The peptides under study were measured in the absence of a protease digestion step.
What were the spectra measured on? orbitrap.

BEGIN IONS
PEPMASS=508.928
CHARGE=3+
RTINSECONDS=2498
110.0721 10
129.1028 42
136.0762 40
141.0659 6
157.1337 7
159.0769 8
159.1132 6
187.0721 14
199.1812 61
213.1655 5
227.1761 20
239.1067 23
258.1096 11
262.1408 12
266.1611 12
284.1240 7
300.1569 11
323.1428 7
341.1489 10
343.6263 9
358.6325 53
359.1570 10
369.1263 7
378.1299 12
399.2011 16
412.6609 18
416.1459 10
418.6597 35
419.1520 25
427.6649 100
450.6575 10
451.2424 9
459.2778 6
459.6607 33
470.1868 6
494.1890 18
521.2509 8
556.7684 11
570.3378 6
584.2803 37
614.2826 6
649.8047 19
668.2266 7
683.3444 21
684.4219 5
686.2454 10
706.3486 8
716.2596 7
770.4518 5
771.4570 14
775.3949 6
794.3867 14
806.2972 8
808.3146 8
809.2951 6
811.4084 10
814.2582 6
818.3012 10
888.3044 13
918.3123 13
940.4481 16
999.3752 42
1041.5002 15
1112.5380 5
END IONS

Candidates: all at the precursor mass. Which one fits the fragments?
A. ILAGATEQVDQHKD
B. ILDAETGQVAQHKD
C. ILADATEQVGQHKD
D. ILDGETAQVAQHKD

Select C (ILADATEQVGQHKD). Totals of matched b and y ions: 6 for A, 7 for B, 14 for C and 5 for D.

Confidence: confident
Ions assigned:
199.1812 a2
584.2803 y5
683.3444 y6
227.1761 b2
649.8047 y12^2
399.2011 y3
940.4481 y8
1041.5002 y9
794.3867 y7-17
262.1408 y2
556.7684 y10^2
300.1569 internal LAD
258.1096 internal ADA
110.0721 H immonium
811.4084 y7
341.1489 internal TEQ-18
359.1570 internal TEQ
451.2424 internal GQHK
706.3486 y13^2
521.2509 y9^2
614.2826 y11^2
1112.5380 y10